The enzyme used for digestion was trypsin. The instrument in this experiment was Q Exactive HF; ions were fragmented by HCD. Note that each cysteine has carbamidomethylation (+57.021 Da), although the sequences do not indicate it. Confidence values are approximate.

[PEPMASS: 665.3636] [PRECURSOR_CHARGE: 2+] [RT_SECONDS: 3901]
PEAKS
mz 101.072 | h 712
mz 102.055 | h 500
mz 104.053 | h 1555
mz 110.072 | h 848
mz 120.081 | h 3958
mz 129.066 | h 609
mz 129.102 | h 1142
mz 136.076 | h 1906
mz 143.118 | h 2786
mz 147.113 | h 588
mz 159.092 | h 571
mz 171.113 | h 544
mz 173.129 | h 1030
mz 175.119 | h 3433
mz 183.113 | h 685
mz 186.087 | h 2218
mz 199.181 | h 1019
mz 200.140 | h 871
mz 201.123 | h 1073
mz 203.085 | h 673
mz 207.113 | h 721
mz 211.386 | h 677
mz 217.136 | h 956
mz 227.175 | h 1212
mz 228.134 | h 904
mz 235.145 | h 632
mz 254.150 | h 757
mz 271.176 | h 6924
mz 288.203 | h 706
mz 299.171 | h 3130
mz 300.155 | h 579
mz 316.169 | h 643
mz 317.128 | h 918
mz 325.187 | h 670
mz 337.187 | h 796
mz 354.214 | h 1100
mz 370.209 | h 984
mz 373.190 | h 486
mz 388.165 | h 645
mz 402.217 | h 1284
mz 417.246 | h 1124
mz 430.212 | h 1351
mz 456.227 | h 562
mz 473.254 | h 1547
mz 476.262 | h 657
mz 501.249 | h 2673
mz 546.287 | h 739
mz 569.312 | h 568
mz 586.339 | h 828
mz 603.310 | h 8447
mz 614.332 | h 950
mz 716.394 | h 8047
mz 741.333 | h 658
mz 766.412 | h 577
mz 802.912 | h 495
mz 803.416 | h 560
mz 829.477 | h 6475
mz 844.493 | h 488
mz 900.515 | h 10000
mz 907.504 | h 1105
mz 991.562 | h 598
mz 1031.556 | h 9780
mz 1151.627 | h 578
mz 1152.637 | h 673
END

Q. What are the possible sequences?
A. AGGIMAILGELER
Match confidence: confident

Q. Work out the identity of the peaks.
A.
900.515,y8
1031.556,y9
603.310,y5
716.394,y6
271.176,a4
829.477,y7
175.119,y1
299.171,b4
143.118,internal GI-CO
501.249,b6
186.087,b3
104.053,imm(M)
473.254,a6
430.212,b5
402.217,a5
227.175,internal IL
417.246,y3
199.181,internal IL-CO
614.332,b7
228.134,internal GGI
586.339,a7
546.287,y4
101.072,a2
203.085,internal MA
316.169,internal IMA
129.066,b2
300.155,internal LGE
171.113,internal GI
102.055,imm(E)
373.190,internal GIMA